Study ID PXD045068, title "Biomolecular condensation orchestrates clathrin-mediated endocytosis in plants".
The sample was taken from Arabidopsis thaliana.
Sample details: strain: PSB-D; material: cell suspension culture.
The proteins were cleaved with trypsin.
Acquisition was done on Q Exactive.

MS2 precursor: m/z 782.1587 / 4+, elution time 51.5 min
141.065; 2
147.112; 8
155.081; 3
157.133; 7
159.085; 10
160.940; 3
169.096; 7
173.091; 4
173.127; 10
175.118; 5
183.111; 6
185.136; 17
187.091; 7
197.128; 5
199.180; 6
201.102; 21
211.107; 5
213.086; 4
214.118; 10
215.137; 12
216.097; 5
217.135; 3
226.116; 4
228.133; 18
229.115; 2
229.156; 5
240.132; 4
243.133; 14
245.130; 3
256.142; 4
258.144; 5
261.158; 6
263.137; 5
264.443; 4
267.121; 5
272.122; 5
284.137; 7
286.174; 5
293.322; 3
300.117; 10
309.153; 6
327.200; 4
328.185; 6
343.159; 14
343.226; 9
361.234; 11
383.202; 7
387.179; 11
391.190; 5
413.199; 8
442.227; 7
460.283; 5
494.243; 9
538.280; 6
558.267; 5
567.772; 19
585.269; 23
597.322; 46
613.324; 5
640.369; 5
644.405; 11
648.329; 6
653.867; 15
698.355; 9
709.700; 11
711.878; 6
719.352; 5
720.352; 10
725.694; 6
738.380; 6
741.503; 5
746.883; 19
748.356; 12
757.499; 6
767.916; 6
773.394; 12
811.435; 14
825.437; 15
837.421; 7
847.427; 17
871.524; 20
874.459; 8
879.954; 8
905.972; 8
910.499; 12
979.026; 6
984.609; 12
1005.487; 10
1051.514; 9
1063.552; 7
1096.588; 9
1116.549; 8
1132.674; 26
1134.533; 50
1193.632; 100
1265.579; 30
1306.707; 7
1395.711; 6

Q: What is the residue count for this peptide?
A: Number of residues: 29.

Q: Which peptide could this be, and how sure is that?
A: KGGAFTGEVSAEMLVNLDIPWVILGHSER
Confidence in the match: very high

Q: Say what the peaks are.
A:
ion	m/z
b(2)-NH3	169.096
y(1)	175.118
y(3)-H2O(2+)	187.091
EV-H2O internal	211.107
VN internal	214.118
ML-CO internal	217.135
b(3)-NH3	226.116
NL internal	228.133
EV internal	229.115
VSA-H2O internal	240.132
ML internal	245.130
VSA internal	258.144
y(5)-H2O(2+)	284.137
LVN internal	327.200
NLD internal	343.159
PWV internal	383.202
y(3)	391.190
VNLD internal	442.227
b(11)-H2O(2+)	494.243
b(12)(2+)	567.772
y(5)	585.269
y(10)(2+)	597.322
y(11)(2+)	653.867
y(6)	698.355
b(8)	748.356
y(13)(2+)	767.916
y(7)	811.435
b(9)	847.427
y(15)(2+)	874.459
y(8)	910.499
b(11)	1005.487
y(9)	1096.588
b(12)	1134.533
y(10)	1193.632
b(13)	1265.579
y(11)	1306.707